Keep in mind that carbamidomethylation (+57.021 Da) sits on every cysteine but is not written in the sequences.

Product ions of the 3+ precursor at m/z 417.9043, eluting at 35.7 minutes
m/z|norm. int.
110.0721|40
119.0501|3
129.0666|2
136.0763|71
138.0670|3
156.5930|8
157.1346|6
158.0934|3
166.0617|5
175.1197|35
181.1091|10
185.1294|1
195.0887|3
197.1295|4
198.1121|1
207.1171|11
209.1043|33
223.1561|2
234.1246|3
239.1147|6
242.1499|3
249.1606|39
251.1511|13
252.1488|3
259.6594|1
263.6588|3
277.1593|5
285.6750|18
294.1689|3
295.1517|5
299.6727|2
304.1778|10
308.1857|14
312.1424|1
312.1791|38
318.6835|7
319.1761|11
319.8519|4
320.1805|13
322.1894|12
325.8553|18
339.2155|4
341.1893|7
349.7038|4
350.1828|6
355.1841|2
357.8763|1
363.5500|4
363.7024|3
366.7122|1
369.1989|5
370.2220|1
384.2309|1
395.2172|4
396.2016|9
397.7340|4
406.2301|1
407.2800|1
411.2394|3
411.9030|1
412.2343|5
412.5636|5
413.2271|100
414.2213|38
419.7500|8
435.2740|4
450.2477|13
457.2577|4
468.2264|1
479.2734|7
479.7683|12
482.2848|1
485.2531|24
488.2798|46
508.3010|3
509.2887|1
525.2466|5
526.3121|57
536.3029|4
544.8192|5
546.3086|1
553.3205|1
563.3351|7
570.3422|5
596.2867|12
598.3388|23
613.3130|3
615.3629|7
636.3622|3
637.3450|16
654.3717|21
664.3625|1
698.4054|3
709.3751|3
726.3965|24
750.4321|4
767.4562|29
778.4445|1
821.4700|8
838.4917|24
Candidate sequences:
- YLHALQITHR (almost certain)
Modifications: none | Chemical formula: C57H90N18O14 | Monoisotopic mass: 1250.6884 Da | Explained intensity: 81% | Bonds covered: 9 of 9 | Species: Homo sapiens | Order not shown by the fragments: none
Fragment matches:
* 175.12 = y1
* 312.18 = y2
* 156.59 = y2++
* 413.23 = y3
* 207.12 = y3++
* 526.31 = y4
* 263.66 = y4++
* 654.37 = y5
* 767.46 = y6
* 384.23 = y6++
* 838.49 = y7
* 419.75 = y7++
* 488.28 = y8++
* 325.86 = y8+++
* 544.82 = y9++
* 363.55 = y9+++
* 277.16 = b2
* 485.25 = b4
* 598.34 = b5
* 299.67 = b5++
* 726.40 = b6
* 363.70 = b6++
* 158.09 = y1-NH3
* 294.17 = y2-H2O
* 295.15 = y2-NH3
* 395.22 = y3-H2O
* 198.11 = y3-H2O++
* 508.30 = y4-H2O
* 509.29 = y4-NH3
* 636.36 = y5-H2O
* 637.35 = y5-NH3
* 318.68 = y5-H2O++
* 319.18 = y5-NH3++
* 750.43 = y6-NH3
* 479.27 = y8-H2O++
* 479.77 = y8-NH3++
* 396.20 = b3-H2O
* 234.12 = b4-H2O++
* 709.38 = b6-NH3
* 821.47 = b7-H2O
* 411.24 = b7-H2O++
* 249.16 = a2
* 457.26 = a4
* 570.34 = a5
* 698.41 = a6
* 411.90 = precursor-H2O+++
* 412.23 = precursor-NH3+++
* 157.13 = int. AL-CO
* 181.11 = int. HA-CO
* 185.13 = int. AL
* 209.10 = int. HA
* 223.16 = int. LH-CO
* 239.11 = int. TH
* 242.15 = int. LQ
* 251.15 = int. LH
* 322.19 = int. LHA
* 435.27 = int. LHAL
* 450.25 = int. HALQ
* 110.07 = H immonium
* 136.08 = Y immonium

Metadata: Origin (species): Homo sapiens. Cleavage enzyme: trypsin. The peptide ions were fragmented by HCD.